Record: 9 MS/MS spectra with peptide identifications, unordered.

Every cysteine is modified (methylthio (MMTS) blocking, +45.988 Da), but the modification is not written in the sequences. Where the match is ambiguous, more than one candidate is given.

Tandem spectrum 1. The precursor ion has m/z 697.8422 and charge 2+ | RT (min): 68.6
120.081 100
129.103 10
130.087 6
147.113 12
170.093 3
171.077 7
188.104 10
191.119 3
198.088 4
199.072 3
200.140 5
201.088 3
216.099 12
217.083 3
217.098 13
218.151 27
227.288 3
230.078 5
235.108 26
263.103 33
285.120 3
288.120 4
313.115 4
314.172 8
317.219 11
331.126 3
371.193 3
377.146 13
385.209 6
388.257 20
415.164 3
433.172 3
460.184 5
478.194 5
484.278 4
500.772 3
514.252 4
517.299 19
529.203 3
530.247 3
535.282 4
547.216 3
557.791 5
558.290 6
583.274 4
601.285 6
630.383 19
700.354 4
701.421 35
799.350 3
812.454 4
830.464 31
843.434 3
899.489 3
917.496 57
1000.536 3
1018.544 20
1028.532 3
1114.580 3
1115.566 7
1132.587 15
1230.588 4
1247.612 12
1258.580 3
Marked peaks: 147.113 = y1 +K, 218.151 = y2 +A, 317.219 = y3 +V, 388.257 = y4 +A, 517.299 = y5 +E, 630.383 = y6 +L, 701.421 = y7 +A, 830.464 = y8 +E, 917.496 = y9 +S, 1018.544 = y10 +T, 1132.587 = y11 +N, 1247.612 = y12 +D, 263.103 = b2 +FD, 377.146 = b3 +N, 478.194 = b4 +T, 129.103 = y1-H2O, 130.087 = y1-NH3, 200.140 = y2-H2O, 812.454 = y8-H2O, 899.489 = y9-H2O, 1000.536 = y10-H2O, 500.772 = y10-H2O^2+, 1114.580 = y11-H2O, 1115.566 = y11-NH3, 557.791 = y11-H2O^2+, 558.290 = y11-NH3^2+, 460.184 = b4-H2O, 547.216 = b5-H2O, 235.108 = a2, 188.104 = internal NT-CO, 198.088 = internal NT-H2O, 199.072 = internal SE-H2O, 201.088 = internal EA, 216.099 = internal NT, 217.083 = internal SE, 230.078 = internal DN, 288.120 = internal SEA, 313.115 = internal DNT-H2O, 314.172 = internal EAL, 331.126 = internal DNT, 371.193 = internal EAVA, 385.209 = internal ALEA, 120.081 = imm F
Best match: FDNTSEALEAVAK
Confidence in the match: 99%
Intensity explained: 87%

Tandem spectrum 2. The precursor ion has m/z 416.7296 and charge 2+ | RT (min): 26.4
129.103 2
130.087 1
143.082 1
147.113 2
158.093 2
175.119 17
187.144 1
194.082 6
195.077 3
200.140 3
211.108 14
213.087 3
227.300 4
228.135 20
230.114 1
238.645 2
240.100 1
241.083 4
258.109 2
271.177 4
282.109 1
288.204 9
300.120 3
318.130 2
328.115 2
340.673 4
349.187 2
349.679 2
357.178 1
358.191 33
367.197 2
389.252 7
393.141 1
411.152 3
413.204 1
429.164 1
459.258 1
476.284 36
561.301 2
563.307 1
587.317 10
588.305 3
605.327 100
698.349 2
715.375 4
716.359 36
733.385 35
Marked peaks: 175.119 = y1 +R, 288.204 = y2 +L, 389.252 = y3 +T, 476.284 = y4 +S, 238.645 = y4^2+, 605.327 = y5 +E, 733.385 = y6 +Q, 367.197 = y6^2+, 228.135 = b2 +VQ, 357.178 = b3 +E, 158.093 = y1-NH3, 271.177 = y2-NH3, 459.258 = y4-NH3, 587.317 = y5-H2O, 588.305 = y5-NH3, 715.375 = y6-H2O, 716.359 = y6-NH3, 358.191 = y6-H2O^2+, 211.108 = b2-NH3, 200.140 = a2, 230.114 = internal QE-CO, 240.100 = internal QE-H2O, 258.109 = internal QE, 300.120 = internal EST-H2O, 318.130 = internal EST
Best match: VQESTLR
Confidence in the match: 99%
Intensity explained: 88%

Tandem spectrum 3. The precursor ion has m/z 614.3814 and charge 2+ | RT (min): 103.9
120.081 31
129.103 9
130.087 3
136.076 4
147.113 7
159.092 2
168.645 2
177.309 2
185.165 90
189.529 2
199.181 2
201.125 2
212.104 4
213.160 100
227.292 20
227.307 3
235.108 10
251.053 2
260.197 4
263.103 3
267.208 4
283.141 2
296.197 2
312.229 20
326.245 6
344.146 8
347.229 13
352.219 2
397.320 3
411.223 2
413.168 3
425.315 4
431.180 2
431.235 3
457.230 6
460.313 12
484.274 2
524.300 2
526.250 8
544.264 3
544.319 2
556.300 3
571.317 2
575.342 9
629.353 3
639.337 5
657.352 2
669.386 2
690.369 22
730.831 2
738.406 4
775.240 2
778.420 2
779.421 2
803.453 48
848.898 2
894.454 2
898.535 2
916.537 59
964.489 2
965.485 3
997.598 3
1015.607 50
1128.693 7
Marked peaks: 147.113 = y1 +K, 260.197 = y2 +L, 347.229 = y3 +S, 460.313 = y4 +L, 575.342 = y5 +D, 690.369 = y6 +D, 803.453 = y7 +L, 916.537 = y8 +L, 1015.607 = y9 +V, 1128.693 = y10 +L, 213.160 = b2 +VL, 312.229 = b3 +V, 425.315 = b4 +L, 129.103 = y1-H2O, 130.087 = y1-NH3, 898.535 = y8-H2O, 997.598 = y9-H2O, 185.165 = a2, 397.320 = a4, 201.125 = internal LS, 326.245 = internal LVL, 344.146 = internal LDD, 431.180 = internal DDLS, 457.230 = internal LLDD
Best match: VLVLLDDLSLK
Confidence in the match: 99%
Intensity explained: 76%

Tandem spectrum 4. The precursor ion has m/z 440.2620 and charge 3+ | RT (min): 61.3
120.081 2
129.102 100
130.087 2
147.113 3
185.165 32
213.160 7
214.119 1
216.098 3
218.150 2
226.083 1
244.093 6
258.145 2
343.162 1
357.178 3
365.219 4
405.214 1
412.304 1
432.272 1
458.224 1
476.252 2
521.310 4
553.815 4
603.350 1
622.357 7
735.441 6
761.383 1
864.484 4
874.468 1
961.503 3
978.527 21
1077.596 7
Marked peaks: 147.113 = y1 +K, 258.145 = b2 +KE, 874.468 = b7, 129.102 = y1-H2O, 130.087 = y1-NH3, 120.081 = imm F
Best match: KELEFVQKGLK
Confidence in the match: 85%
Intensity explained: 47%

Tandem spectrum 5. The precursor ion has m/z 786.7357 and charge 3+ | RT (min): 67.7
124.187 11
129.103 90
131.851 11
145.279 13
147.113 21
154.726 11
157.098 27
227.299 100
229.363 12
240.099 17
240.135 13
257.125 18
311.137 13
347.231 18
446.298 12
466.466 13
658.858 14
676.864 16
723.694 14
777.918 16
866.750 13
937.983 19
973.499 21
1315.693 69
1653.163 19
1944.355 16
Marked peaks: 147.113 = y1 +K, 347.231 = y3 +SL, 446.298 = y4 +V, 1315.693 = y11, 937.983 = y16^2+, 973.499 = y17^2+ +A, 157.098 = b2 +GV, 777.918 = y13-NH3^2+, 129.103 = a2, 257.125 = internal QQ
Best match: GVQQASTDQKPINEETWVSLK
Confidence in the match: 90%
Intensity explained: 50%

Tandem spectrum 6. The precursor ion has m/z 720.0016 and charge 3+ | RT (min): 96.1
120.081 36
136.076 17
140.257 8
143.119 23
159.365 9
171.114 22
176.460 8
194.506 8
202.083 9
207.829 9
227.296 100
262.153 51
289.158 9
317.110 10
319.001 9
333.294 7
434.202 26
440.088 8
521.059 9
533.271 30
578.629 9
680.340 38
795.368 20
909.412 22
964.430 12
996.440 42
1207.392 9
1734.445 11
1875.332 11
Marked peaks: 262.153 = y2 +SR, 434.202 = y4 +GD, 533.271 = y5 +V, 680.340 = y6 +F, 795.368 = y7 +D, 909.412 = y8 +N, 996.440 = y9 +S, 171.114 = b2 +GI, 964.430 = b9, 143.119 = a2, 202.083 = internal SN, 317.110 = internal SND, 120.081 = imm F, 136.076 = imm Y
Best match: GILGYTDEDVVSNDFVGDSR
Confidence in the match: 90%
Intensity explained: 61%

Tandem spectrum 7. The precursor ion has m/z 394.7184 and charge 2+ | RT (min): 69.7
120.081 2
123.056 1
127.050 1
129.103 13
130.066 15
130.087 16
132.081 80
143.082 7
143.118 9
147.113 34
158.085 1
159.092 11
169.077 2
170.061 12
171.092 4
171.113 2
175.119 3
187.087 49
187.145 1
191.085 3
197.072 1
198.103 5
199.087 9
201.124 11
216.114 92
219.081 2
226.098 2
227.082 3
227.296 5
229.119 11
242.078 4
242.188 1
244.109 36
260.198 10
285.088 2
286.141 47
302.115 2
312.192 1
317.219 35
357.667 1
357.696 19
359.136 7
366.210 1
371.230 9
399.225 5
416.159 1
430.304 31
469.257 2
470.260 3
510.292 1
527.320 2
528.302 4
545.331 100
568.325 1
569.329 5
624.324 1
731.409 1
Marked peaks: 147.113 = y1 +K, 260.198 = y2 +I, 317.219 = y3 +G, 430.304 = y4 +I, 545.331 = y5 +D, 731.409 = y6 +W, 366.210 = y6^2+, 244.109 = b2 +GW, 359.136 = b3 +D, 129.103 = y1-H2O, 130.087 = y1-NH3, 242.188 = y2-H2O, 527.320 = y5-H2O, 528.302 = y5-NH3, 357.696 = y6-NH3^2+, 226.098 = b2-H2O, 216.114 = a2, 143.118 = internal IG-CO, 171.113 = internal IG, 201.124 = internal DI-CO, 229.119 = internal DI, 286.141 = internal DIG, 302.115 = internal WD, 399.225 = internal DIGI, 159.092 = imm W
Best match: GWDIGIK
Confidence in the match: 95%
Intensity explained: 68%

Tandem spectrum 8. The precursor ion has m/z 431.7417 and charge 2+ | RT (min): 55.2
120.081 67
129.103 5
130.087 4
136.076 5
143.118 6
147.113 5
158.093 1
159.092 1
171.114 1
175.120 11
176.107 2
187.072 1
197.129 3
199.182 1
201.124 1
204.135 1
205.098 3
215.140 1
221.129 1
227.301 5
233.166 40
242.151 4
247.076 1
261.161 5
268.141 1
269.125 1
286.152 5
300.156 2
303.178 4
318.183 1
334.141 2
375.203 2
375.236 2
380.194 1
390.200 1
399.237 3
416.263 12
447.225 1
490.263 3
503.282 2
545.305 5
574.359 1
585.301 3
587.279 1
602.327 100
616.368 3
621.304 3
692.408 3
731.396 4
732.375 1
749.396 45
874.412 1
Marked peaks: 175.120 = y1 +R, 303.178 = y2 +Q, 416.263 = y3 +I, 545.305 = y4 +E, 602.327 = y5 +G, 749.396 = y6 +F, 375.203 = y6^2+, 261.161 = b2 +LF, 318.183 = b3 +G, 447.225 = b4 +E, 158.093 = y1-NH3, 286.152 = y2-NH3, 399.237 = y3-NH3, 585.301 = y5-NH3, 732.375 = y6-NH3, 233.166 = a2, 187.072 = internal GE, 205.098 = internal FG, 242.151 = internal IQ, 300.156 = internal GEI, 334.141 = internal FGE, 120.081 = imm F
Best match: LFGEIQR
Confidence in the match: 99%
Intensity explained: 82%

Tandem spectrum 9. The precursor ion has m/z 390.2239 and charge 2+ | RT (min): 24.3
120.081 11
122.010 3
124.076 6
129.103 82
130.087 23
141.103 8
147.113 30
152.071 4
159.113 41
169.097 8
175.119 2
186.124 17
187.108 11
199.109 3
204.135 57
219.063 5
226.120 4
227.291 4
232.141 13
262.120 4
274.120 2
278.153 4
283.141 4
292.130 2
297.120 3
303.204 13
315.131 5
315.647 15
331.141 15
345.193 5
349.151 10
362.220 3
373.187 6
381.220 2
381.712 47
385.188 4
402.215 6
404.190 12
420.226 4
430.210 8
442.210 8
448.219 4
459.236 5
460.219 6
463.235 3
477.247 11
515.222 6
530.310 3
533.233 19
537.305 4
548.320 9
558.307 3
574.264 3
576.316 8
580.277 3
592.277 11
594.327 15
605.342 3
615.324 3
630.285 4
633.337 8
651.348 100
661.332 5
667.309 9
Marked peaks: 147.113 = y1 +K, 204.135 = y2 +G, 303.204 = y3 +V, 537.305 = y5 +FS, 594.327 = y6 +G, 651.348 = y7 +G, 186.124 = b2 +KG, 477.247 = b5 +GFS, 576.316 = b6 +V, 633.337 = b7 +G, 129.103 = y1-H2O, 130.087 = y1-NH3, 187.108 = y2-NH3, 169.097 = b2-NH3, 226.120 = b3-NH3, 373.187 = b4-NH3, 459.236 = b5-H2O, 460.219 = b5-NH3, 558.307 = b6-H2O, 615.324 = b7-H2O, 548.320 = a6, 605.342 = a7, 381.220 = precursor-H2O^2+, 381.712 = precursor-NH3^2+, 262.120 = internal GGF, 274.120 = internal GFS-H2O, 292.130 = internal GFS, 349.151 = internal GGFS, 120.081 = imm F
Best match: KGGFSVGK
Confidence in the match: 99%
Intensity explained: 66%

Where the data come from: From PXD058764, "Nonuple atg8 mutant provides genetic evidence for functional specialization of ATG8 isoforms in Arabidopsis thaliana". The sample was obtained from Arabidopsis thaliana. The sample: strain: Col-0; material: seedlings, 7-day-old; extract: streptavidin pull-down of biotinylated proteins, on-bead trypsin digest. The peptides result from digestion with trypsin. Fragmentation by HCD; spectra measured on Orbitrap Exploris 480.